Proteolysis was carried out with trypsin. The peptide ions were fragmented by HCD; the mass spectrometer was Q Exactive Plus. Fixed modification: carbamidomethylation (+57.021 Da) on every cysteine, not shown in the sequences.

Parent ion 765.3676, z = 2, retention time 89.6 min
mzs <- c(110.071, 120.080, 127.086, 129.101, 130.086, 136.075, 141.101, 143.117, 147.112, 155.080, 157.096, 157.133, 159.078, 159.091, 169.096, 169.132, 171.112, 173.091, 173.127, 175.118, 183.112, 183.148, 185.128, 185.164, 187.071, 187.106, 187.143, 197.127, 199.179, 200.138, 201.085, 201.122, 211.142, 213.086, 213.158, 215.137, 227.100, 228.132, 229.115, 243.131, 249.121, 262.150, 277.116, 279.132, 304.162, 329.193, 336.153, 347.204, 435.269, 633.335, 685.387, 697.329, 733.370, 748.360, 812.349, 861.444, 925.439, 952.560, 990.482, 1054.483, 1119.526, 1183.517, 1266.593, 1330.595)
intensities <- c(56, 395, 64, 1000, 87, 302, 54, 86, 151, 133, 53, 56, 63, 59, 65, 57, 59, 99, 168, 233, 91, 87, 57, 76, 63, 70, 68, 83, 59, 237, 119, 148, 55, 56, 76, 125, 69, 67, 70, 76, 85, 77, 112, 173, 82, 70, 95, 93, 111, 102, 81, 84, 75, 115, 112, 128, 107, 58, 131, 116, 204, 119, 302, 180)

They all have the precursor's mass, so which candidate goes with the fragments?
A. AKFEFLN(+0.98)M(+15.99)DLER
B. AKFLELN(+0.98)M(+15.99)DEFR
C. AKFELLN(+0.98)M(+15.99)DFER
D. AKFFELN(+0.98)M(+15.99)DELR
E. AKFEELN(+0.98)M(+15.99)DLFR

E

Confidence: 0.98
Ions assigned: 175.118 = y1 +R; 435.269 = y3 +LF; 697.329 = y5 +M(+15.99)D; 812.349 = y6 +N(+0.98); 925.439 = y7 +L; 1054.483 = y8 +E; 1183.517 = y9 +E; 1330.595 = y10 +F; 200.138 = b2 +AK; 347.204 = b3 +F; 633.335 = y5-CH4SO; 748.360 = y6-CH4SO; 861.444 = y7-CH4SO; 990.482 = y8-CH4SO; 1119.526 = y9-CH4SO; 1266.593 = y10-CH4SO; 183.112 = b2-NH3; 329.193 = b3-H2O; 120.080 = imm. F